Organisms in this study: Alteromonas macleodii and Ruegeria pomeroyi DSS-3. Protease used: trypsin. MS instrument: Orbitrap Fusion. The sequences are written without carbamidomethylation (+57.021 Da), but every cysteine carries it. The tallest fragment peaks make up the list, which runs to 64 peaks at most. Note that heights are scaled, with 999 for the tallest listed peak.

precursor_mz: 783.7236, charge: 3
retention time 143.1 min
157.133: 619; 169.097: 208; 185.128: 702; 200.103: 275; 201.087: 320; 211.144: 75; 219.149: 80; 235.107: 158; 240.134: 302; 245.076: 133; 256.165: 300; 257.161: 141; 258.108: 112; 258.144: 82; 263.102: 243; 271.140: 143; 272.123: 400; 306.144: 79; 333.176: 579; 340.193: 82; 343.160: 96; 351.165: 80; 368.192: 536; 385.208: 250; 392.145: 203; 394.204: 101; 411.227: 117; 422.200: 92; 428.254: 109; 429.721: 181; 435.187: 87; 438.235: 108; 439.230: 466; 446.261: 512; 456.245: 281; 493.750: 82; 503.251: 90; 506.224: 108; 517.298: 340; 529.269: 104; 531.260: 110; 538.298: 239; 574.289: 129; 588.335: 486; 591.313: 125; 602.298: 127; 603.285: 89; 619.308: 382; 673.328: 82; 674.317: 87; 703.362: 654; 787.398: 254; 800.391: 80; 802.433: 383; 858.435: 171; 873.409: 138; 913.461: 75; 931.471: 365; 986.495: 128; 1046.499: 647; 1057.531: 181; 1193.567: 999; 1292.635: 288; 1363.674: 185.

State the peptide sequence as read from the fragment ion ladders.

A neutral mass of 2348.149 Da follows from the precursor at m/z 783.7236 with charge 3+.

From the C-terminus, the y series, with water plus one proton (19.018) as its origin:
y ion 333.176: +314.158 = perhaps K + W (order unknown)
y ion 446.261: +113.085 = L/I
y ion 517.298: +71.037 = A
y ion 588.335: +71.037 = A
y ion 703.362: +115.027 = D
y ion 802.433: +99.071 = V
y ion 931.471: +129.038 = E
y ion 1046.499: +115.028 = D
y ion 1193.567: +147.068 = F
y ion 1292.635: +99.068 = V
y ion 1363.674: +71.039 = A
Remainder from the last y ion to MH+: 985.48 = an open gap

b series, read from the N-terminus, starting from a proton (1.007):
b2 185.128: +184.121 = perhaps A + L/I (order unknown)
b3 256.165: +71.037 = A
b4 385.208: +129.043 = E
b5 456.245: +71.037 = A
b6 619.308: +163.063 = Y
b8 787.398: +168.090 = perhaps A + P (order unknown)
b9 858.435: +71.037 = A
b10 986.495: +128.060 = Q
b11 1057.531: +71.036 = A

Result: <184.121>AEAY<168.090>AQAVFDEVDAAL<314.158>, incomplete where a mass is shown. Mass does not tell L from I, so L stands for either.

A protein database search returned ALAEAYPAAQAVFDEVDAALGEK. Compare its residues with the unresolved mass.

- AL: calculated 184.121, observed 184.121
- PA: calculated 168.090, observed 168.090
- GEK: calculated 314.159, observed 314.158
Calculated mass 2348.154 Da; observed 2348.149 Da.

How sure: 0.99
Peak labels: {"y3": 333.176, "y4": 446.261, "y5": 517.298, "y6": 588.335, "y7": 703.362, "y8": 802.433, "y9": 931.471, "y10": 1046.499, "y11": 1193.567, "y12": 1292.635, "y13": 1363.674, "b2": 185.128, "b3": 256.165, "b4": 385.208, "b5": 456.245, "b6": 619.308, "b8": 787.398, "b9": 858.435, "b10": 986.495, "b11": 1057.531, "y2-H2O": 258.144, "y4-H2O": 428.254, "y9-H2O": 913.461, "y13-H2O^2": 673.328, "b5-H2O": 438.235, "a2": 157.133, "a6": 591.313, "int. PA": 169.097, "int. AQ": 200.103, "int. AE": 201.087, "int. AY": 235.107, "int. PAA": 240.134, "int. DE": 245.076, "int. DAA": 258.108, "int. FD": 263.102, "int. AAQ": 271.140, "int. AEA": 272.123, "int. PAAQ": 368.192, "int. FDE": 392.145, "int. AEAY": 435.187, "int. PAAQA": 439.230, "int. PAAQAV": 538.298}